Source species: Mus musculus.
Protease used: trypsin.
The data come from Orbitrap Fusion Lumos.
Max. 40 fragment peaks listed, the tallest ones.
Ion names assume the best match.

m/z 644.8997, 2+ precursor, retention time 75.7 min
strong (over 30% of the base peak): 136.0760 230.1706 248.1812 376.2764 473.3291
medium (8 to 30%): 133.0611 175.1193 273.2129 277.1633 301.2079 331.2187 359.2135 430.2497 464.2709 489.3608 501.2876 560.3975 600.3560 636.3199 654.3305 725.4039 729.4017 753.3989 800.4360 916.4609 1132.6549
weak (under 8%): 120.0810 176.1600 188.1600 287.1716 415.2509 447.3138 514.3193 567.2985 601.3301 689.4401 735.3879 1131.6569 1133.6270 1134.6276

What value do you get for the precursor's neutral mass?
Evaluating 2 × (m/z − 1.00728) gives 1287.785 Da.

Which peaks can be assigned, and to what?
376.2764 -> y1+ +K(+229.16), 489.3608 -> y2+ +L, 560.3975 -> y3+ +A, 689.4401 -> y4+ +E, 359.2135 -> b1+ +(+229.16)-E, 430.2497 -> b2+ +A, 501.2876 -> b3+ +A, 600.3560 -> b4+ +V, 729.4017 -> b5+ +E, 800.4360 -> b6+ +A, 331.2187 -> a1+, 230.1706 -> whole tag

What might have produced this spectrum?
(+229.16)-EAAVEALK(+229.16), high

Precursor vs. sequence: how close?
The error is +3.5 ppm, given a calculated m/z of 644.8975.

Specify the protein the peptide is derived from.
NAD(P)H dehydrogenase [quinone] 1 (Nqo1, Q64669), residues 24 to 31.

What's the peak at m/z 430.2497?
m/z 430.2497 is labelled b2+, which refers to the first 2 residues (EA), charge 1+.